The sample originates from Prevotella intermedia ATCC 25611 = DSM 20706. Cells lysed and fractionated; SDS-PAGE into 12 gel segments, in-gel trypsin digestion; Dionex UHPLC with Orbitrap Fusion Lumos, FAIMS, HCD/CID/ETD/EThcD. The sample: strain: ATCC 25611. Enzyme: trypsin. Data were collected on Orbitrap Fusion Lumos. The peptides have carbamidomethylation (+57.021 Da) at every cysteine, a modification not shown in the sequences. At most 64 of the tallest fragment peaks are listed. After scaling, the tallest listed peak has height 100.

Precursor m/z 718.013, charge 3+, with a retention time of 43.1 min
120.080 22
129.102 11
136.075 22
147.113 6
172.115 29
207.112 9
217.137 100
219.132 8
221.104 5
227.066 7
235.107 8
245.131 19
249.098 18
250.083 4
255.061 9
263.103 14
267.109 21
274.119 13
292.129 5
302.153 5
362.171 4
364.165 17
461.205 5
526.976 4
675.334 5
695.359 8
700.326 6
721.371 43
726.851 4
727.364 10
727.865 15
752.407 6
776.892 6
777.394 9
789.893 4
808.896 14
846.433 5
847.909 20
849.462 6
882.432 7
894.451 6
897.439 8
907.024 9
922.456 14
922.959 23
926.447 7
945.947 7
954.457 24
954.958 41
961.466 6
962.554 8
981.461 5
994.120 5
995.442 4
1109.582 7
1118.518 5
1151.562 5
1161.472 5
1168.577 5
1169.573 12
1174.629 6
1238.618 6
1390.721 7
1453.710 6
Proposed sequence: MIGSFYSQEM[+15.9949]LKPFIGCK
Estimated probability: 99%
Calculated monoisotopic mass: 2151.0203 Da
Intensity explained: 66%
Bonds covered: 12 of 17
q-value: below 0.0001
Observed mass: 2151.017 Da
Explained peaks:
mz,ion
120.080,Imm-F
129.102,y1-H2O
136.075,Imm-Y
147.113,y1
207.112,int. SF-CO
217.137,a2
235.107,int. SF
245.131,b2
274.119,int. GSF-H2O
292.129,int. GSF
302.153,b3
364.165,y3
675.334,y11-NH3(2+)
695.359,y12-CH4SO(2+)
721.371,y6
727.364,y12(2+)
727.865,y12(2+)+i
776.892,y13-CH4SO(2+)
777.394,y13-CH4SO(2+)+i
808.896,y13(2+)
849.462,y7
882.432,y14(2+)
922.456,y16-CH4SO(2+)
922.959,y16-CH4SO(2+)+i
945.947,y16-NH3(2+)
954.457,y16(2+)
954.958,y16(2+)+i
962.554,y8
1109.582,y9
1174.629,y10-CH4SO
1238.618,y10
1453.710,y12